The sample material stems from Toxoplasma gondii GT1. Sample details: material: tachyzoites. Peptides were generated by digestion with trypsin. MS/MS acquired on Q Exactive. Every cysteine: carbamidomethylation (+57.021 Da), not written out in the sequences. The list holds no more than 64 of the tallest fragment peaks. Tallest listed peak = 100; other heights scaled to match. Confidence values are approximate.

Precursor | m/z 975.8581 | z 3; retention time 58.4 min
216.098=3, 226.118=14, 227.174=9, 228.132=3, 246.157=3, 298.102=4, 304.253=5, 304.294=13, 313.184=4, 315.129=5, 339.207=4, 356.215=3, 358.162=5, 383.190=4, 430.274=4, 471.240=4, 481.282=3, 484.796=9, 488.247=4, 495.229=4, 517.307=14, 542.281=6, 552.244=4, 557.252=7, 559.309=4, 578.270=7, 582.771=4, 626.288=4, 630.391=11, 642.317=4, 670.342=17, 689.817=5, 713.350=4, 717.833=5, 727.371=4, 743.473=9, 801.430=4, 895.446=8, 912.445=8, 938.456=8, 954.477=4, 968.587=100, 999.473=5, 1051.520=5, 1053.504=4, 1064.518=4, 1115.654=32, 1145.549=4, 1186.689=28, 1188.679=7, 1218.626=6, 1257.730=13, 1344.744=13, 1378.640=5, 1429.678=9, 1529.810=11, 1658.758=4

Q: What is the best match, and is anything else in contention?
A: ILEDAQPQWTTLGQSAAFPQLLSLAAR (secure)

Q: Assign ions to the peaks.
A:
- 968.587: y9
- 1115.654: y10
- 1186.689: y11
- 670.342: b6
- 226.118: int(QP)
- 517.307: y5
- 1344.744: y13
- 1257.730: y12
- 630.391: y6
- 484.796: y9(2+)
- 743.473: y7
- 227.174: b2
- 895.446: b8
- 542.281: b5
- 358.162: int(LED)
- 315.129: int(DAQ)
- 471.240: b4
- 430.274: y4
- 727.371: int(PQWTTL)
- 216.098: int(QS)
- 246.157: y2
- 356.215: b3

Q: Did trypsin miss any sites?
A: None.

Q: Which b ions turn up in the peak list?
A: b2, b3, b4, b5, b6 and b8.

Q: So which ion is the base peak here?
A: Ion y9 is the peak at m/z 968.587: the last 9 residues (PQLLSLAAR), charge 1+.